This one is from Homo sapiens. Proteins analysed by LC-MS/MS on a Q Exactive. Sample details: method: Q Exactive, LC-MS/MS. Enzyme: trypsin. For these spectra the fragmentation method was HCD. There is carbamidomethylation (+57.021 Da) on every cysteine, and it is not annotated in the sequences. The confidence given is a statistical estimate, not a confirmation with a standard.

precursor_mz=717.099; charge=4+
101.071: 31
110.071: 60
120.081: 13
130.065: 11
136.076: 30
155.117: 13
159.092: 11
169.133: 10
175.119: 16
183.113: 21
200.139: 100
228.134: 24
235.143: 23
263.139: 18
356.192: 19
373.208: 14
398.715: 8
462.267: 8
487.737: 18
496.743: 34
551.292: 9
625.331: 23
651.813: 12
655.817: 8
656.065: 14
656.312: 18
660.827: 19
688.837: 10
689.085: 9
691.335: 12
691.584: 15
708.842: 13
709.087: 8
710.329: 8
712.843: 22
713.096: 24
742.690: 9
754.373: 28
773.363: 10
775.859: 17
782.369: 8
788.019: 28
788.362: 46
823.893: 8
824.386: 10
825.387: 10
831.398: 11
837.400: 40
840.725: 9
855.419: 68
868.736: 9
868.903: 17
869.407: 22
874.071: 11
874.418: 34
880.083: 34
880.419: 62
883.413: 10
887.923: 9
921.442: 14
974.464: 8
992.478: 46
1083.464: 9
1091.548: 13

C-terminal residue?
R, that is, arginine.

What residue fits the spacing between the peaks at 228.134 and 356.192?
A residue mass of 128.059, that of glutamine (Q), matches the observed gap of 128.058.

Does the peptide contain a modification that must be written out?
Modifications to report: none.

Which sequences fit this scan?
NLQFHRFWSVDDTQVHTEYSSLR
Confidence: 99%

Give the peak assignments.
101.071 = imm(Q), 110.071 = imm(H), 120.081 = imm(F), 136.076 = imm(Y), 159.092 = imm(W), 175.119 = y1, 200.139 = a2, 228.134 = b2, 356.192 = b3, 398.715 = b6++, 462.267 = y4, 487.737 = y8-H2O++, 496.743 = y8++, 625.331 = y5, 660.827 = y11++, 712.843 = precursor-NH3++++, 713.096 = precursor-NH3++++ isotope, 742.690 = y18+++, 754.373 = y6, 773.363 = b12++, 775.859 = y13++, 823.893 = b13++, 825.387 = y14++, 837.400 = y20+++, 855.419 = y7, 868.903 = y15++, 869.407 = y15++ isotope, 880.083 = y21+++, 880.419 = y21+++ isotope, 887.923 = b14++, 974.464 = y8-H2O, 992.478 = y8, 1091.548 = y9

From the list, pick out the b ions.
b2, b3, b6, b12, b13 and b14.

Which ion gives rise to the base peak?
The peak at m/z 200.139 belongs to a2, i.e. the first 2 residues (NL), charge 1+, minus CO.

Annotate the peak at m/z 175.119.
m/z 175.119, ion y1, the last residue (R), charge 1+.

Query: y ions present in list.
y1, y4, y5, y6, y7, y8, y9, y11, y13, y14, y15, y18, y20 and y21.